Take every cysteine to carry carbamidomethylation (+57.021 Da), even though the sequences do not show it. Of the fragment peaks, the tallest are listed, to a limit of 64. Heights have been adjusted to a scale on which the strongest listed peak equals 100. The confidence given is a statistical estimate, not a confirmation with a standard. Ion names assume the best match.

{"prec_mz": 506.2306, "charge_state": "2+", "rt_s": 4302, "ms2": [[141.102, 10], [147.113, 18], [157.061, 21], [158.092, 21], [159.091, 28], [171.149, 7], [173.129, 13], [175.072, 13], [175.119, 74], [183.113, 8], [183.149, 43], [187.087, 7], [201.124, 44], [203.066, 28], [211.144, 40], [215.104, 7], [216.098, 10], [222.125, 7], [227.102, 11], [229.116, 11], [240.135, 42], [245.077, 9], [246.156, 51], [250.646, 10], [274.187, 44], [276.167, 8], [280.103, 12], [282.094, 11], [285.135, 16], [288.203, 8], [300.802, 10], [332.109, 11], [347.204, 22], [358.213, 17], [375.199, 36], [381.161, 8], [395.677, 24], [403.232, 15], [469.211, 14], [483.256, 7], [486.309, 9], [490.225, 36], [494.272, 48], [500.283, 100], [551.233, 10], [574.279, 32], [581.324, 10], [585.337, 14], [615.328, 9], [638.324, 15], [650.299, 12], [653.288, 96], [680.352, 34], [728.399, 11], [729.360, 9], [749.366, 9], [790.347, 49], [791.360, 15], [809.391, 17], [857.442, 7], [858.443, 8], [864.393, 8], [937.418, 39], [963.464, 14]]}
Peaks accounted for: [(158.092, "y1-NH3"), (159.091, "immonium W"), (175.072, "a2"), (175.119, "y1"), (203.066, "b2"), (276.167, "y2"), (332.109, "b3"), (347.204, "y3"), (494.272, "y4"), (680.352, "y5"), (809.391, "y6")]
Candidate: SDEWFATR
Est. probability: 99%
Chemical formula: C45H62N12O15
Cleavages seen: 6 of 7

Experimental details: The origin of the sample is Rattus norvegicus. Conditions of this sample: strain: Sprague-Dawley; material: liver; treatment: none (standard diet alone); dose: 0 mg/kg body weight; medium: standard diet; time: 12 weeks. The enzyme used for digestion was trypsin. Peptides were fragmented with HCD and the spectra were recorded on Q Exactive.